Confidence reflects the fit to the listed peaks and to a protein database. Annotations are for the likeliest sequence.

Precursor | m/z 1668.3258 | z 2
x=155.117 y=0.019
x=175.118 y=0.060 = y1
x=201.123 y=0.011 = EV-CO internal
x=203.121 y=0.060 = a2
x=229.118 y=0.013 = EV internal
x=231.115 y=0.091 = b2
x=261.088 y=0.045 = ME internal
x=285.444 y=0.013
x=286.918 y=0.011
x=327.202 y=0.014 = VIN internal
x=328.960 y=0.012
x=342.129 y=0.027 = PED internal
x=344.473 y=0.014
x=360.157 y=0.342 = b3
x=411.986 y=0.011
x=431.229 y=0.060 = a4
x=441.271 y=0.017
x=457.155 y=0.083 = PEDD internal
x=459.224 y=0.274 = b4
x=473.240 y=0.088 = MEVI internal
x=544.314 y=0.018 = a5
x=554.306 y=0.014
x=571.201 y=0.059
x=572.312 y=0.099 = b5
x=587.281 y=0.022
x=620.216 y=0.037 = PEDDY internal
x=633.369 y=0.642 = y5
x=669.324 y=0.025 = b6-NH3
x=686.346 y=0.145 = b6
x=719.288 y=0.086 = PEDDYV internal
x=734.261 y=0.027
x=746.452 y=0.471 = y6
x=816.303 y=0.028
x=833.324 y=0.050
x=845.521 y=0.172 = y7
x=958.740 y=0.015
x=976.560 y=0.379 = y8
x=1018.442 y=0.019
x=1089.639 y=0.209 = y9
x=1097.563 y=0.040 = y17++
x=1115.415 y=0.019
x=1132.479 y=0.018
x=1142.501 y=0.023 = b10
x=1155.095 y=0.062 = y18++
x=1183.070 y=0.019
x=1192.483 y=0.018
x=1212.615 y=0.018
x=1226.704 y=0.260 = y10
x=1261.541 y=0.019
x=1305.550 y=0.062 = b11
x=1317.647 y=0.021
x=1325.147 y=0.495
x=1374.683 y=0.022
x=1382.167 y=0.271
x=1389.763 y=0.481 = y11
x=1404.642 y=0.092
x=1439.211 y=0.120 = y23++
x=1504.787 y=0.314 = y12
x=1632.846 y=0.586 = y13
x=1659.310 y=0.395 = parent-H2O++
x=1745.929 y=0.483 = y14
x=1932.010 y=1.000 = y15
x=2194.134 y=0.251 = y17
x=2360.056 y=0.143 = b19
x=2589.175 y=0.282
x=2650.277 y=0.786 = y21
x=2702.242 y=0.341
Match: VMEVINPEDDYVWIQDYHLMVLPTFLR
Reliability: 99%
Modifications: none | Formula: C155H231N35O43S2 | Calculated monoisotopic mass: 3334.6406 Da | Precursor error: -1.1 ppm | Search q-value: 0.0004 | Measured neutral mass: 3334.637 Da

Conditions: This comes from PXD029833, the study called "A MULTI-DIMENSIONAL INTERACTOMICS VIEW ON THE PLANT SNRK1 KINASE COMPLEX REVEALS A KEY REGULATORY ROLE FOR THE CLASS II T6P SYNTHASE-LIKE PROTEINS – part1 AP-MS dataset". Source organism: Arabidopsis thaliana. Cleavage enzyme: trypsin.